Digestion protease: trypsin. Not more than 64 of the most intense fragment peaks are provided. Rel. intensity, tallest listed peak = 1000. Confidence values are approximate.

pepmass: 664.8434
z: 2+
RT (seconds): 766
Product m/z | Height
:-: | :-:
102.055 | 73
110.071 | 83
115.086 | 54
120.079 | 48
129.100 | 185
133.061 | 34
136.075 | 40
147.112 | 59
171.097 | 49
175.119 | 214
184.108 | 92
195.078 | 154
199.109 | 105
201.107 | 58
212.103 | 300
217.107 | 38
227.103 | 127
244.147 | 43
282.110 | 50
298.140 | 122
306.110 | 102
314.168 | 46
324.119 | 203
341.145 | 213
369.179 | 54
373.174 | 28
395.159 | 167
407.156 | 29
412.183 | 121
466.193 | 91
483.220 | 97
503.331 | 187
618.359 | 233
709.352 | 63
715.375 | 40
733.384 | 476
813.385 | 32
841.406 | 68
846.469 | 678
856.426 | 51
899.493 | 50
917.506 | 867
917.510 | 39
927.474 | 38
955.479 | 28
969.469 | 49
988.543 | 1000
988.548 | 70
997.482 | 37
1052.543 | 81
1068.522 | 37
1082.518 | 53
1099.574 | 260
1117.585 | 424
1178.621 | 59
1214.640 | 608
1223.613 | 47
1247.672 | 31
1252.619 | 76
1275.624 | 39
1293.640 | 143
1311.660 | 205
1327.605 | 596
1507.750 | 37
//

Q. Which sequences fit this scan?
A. {"NPEAALDDSLKR": "firm, 99%"}

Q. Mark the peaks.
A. 102.055 = imm. E; 175.119 = y1; 184.108 = a2; 195.078 = b2-NH3; 199.109 = internal PE-CO; 212.103 = b2; 227.103 = internal PE; 298.140 = internal PEA; 324.119 = b3-NH3; 341.145 = b3; 369.179 = internal PEAA; 395.159 = b4-NH3; 412.183 = b4; 466.193 = b5-NH3; 483.220 = b5; 503.331 = y4; 618.359 = y5; 715.375 = y6-H2O; 733.384 = y6; 846.469 = y7; 899.493 = y8-H2O; 917.506 = y8; 988.543 = y9; 1099.574 = y10-H2O; 1117.585 = y10; 1214.640 = y11

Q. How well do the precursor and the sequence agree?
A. -0.7 ppm, based on a calculated m/z of 664.8439.

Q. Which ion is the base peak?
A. The peak at m/z 988.543 is y9: the last 9 residues (AALDDSLKR), charge 1+.

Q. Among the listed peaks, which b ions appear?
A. b2, b3, b4 and b5.